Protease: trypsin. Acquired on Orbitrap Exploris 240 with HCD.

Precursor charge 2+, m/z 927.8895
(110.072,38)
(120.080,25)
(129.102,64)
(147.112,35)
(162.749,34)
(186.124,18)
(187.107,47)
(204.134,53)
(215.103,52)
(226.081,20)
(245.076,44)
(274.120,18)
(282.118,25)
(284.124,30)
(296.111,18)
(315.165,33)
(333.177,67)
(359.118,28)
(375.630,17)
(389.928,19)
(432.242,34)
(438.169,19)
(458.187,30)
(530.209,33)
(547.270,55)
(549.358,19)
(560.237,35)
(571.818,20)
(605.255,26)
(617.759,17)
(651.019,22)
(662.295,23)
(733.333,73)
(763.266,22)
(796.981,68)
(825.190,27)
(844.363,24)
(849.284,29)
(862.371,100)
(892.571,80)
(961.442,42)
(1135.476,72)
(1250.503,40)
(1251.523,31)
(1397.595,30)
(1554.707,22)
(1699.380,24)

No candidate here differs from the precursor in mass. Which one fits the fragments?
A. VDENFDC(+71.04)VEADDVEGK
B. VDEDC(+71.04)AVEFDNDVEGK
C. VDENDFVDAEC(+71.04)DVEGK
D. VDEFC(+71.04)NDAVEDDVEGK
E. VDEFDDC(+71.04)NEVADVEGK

Best fit: A
Count the b and y ions that match: 15 for A, 6 for B, 9 for C, 8 for D and 6 for E.

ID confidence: fairly high, 90%
Annotated peaks: 120.080: imm. F, 129.102: y1-H2O, 147.112: y1, 186.124: y2-H2O, 187.107: a2, 204.134: y2, 215.103: b2, 245.076: int DE, 274.120: int C(+71.04)V, 315.165: y3-H2O, 333.177: y3, 359.118: int DEN, 432.242: y4, 458.187: b4, 547.270: y5, 605.255: b5, 662.295: y6, 733.333: y7, 844.363: y8-H2O, 862.371: y8, 961.442: y9, 1135.476: y10, 1250.503: y11, 1397.595: y12